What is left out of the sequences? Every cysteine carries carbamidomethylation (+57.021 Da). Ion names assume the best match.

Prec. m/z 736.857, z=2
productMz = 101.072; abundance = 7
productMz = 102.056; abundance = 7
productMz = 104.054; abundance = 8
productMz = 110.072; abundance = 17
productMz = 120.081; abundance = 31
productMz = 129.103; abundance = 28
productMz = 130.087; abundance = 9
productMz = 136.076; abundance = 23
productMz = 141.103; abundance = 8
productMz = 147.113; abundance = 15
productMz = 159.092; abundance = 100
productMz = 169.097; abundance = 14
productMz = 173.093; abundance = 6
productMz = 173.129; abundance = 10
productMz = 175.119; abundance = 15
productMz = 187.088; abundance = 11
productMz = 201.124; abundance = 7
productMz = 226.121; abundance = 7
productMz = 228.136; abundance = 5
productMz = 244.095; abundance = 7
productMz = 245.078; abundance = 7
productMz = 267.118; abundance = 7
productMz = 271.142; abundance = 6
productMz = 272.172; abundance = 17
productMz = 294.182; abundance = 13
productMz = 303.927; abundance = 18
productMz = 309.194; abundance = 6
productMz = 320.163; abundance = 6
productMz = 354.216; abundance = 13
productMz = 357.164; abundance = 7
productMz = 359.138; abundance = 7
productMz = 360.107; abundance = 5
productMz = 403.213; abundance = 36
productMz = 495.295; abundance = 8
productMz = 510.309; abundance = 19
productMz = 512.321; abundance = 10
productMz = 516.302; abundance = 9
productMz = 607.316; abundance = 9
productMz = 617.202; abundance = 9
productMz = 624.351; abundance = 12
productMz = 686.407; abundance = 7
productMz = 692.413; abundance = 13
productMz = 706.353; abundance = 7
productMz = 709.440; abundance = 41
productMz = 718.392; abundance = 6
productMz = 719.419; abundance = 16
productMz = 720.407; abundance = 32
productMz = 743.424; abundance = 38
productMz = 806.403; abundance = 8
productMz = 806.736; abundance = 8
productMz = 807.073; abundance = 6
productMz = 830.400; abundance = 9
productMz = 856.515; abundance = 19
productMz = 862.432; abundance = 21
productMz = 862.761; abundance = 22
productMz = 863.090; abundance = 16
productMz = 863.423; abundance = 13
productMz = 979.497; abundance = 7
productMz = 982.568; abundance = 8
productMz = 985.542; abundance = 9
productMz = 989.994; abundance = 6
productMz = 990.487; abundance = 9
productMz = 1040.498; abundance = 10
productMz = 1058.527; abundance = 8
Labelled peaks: 743.424: y7 | 403.213: y3 | 856.515: y8 | 175.119: y1 | 985.542: y9 | 516.302: y4 | 617.202: b5 | 104.054: immonium M | 686.407: y6 | 102.056: immonium E | 245.078: b2 | 101.072: immonium Q | 360.107: b3
ID: N(deam)EDQEIGGIIPMR (almost certain, 98%)
PTMs: deamidation on N1
Theoretical neutral mass: 1471.6977 Da
Matched intensity: 20%
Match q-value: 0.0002
Protein: Mucin-2 (Muc2, Q80Z19)
Neutral mass: 1471.699 Da
Residues the ladder does not order: N1-E2, G8-I9, P11-M12

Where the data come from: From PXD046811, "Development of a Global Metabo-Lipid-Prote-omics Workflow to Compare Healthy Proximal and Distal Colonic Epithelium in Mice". Organism(s): Mus musculus. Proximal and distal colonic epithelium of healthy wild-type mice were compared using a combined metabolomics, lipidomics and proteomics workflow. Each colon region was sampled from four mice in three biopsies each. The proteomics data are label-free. Recorded for this sample: genotype: wild type; health: healthy. Peptides were produced with trypsin as the protease. MS2 spectra: HCD, acquired on Q Exactive HF-X.